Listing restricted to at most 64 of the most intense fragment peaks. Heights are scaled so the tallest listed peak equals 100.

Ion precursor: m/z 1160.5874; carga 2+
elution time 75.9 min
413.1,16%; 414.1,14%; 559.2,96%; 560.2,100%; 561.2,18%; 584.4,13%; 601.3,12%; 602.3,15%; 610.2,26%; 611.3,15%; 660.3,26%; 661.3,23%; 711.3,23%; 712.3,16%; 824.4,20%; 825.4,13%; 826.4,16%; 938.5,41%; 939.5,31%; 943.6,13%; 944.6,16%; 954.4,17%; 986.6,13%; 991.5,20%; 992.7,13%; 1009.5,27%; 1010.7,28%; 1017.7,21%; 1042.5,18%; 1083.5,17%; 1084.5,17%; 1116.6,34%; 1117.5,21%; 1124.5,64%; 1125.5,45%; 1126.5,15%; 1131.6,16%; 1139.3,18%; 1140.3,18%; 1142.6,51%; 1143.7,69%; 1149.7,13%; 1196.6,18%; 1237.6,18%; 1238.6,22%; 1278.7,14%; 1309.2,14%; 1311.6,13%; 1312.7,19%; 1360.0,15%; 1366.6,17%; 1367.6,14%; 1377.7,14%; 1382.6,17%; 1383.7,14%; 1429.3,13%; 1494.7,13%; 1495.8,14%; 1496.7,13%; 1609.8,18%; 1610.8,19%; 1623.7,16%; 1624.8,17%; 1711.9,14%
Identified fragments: 584.4 (b6) | 610.2 (y5) | 711.3 (y6) | 824.4 (y7) | 825.4 (y7 M+1) | 826.4 (b8) | 938.5 (y8) | 939.5 (y8 M+1) | 954.4 (b9) | 1009.5 (y9) | 1083.5 (b10) | 1124.5 (y10) | 1125.5 (y10 M+1) | 1196.6 (b11) | 1237.6 (y11) | 1311.6 (b12) | 1366.6 (y12) | 1367.6 (y12 M+1) | 1382.6 (b13) | 1383.7 (b13 M+1) | 1494.7 (y13) | 1495.8 (y13 M+1) | 1609.8 (b15) | 1610.8 (b15 M+1) | 1623.7 (y14) | 1624.8 (y14 M+1)
Top hit: NLDVAALEQEIDANLTSQGYR
P(correct): 90%
Elemental formula: C98H158N28O37 | Calculated monoisotopic mass: 2319.1343 Da | Precursor mass error: +11.2 ppm | Cleavages seen: 11 of 20 | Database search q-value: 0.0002 | Neutral mass: 2319.160 Da

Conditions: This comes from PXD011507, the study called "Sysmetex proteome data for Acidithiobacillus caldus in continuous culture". Biological source: Acidithiobacillus caldus. Recorded for this sample: strain: DSM 8584; genome: GCF_000175575.2; setting: axenic continuous culture, 38 °C; medium: Mackintosh basal salt medium with 5 mM potassium tetrathionate, pH 2.0. Enzymatic digestion was performed using trypsin. The mass spectrometer used was LTQ Orbitrap Elite, with CID as the fragmentation method. The fragment scans are low resolution (about ±0.5 m/z).